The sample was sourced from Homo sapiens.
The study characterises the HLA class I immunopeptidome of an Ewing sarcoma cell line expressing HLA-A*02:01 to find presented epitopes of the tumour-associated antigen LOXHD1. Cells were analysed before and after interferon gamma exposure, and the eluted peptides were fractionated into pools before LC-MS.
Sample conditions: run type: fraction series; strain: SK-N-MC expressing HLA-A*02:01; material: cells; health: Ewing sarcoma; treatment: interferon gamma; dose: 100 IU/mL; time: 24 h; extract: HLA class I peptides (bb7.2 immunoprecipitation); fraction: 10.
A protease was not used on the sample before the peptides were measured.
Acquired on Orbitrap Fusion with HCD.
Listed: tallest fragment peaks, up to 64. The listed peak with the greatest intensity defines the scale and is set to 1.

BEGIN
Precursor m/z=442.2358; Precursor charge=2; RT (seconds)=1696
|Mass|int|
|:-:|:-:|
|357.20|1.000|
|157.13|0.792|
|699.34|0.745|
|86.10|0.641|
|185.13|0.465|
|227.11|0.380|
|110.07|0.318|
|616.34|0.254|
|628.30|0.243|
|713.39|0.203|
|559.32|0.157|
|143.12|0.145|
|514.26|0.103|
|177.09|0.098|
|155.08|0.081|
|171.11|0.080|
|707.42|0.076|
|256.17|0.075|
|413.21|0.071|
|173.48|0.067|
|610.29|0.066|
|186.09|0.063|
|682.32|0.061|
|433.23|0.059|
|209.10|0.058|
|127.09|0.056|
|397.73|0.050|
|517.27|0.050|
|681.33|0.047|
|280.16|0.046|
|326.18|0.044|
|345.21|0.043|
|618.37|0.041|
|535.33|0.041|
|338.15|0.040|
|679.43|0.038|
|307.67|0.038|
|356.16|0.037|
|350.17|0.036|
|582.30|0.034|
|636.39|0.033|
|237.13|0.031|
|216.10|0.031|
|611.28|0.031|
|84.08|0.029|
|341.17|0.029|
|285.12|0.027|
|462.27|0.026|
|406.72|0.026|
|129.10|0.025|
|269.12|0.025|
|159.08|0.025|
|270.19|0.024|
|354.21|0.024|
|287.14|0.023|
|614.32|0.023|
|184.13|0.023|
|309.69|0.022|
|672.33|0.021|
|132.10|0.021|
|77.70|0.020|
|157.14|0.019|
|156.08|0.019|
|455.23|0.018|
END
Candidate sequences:
* ALANTSVHA (prob. 99%)
Modified residues: none
Elemental formula: C37H62N12O13
Calculated mass: 882.4559 Da
Mass error: +1.3 ppm
Intensity explained: 59%
Bond coverage: 7 of 8
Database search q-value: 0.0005
Protein match: Transcription factor COE1 (EBF1, Q9UH73)
Location: 423-431
Protein's organism: Homo sapiens
Peak identities:
  157.13 a2
  699.34 y7
  86.10 Imm-L/I
  185.13 b2
  227.11 y2
  110.07 Imm-H
  628.30 y6
  514.26 y5
  256.17 b3
  413.21 y4
  610.29 y6-H2O
  186.09 internal AN
  682.32 y7-NH3
  433.23 parent-H2O++
  209.10 y2-H2O
  681.33 y7-H2O
  326.18 y3
  350.17 y7++
  237.13 internal VH
  216.10 internal NT
  611.28 y6-NH3
  341.17 y7-H2O++
  406.72 y8++
  269.12 internal ANT-H2O
  287.14 internal ANT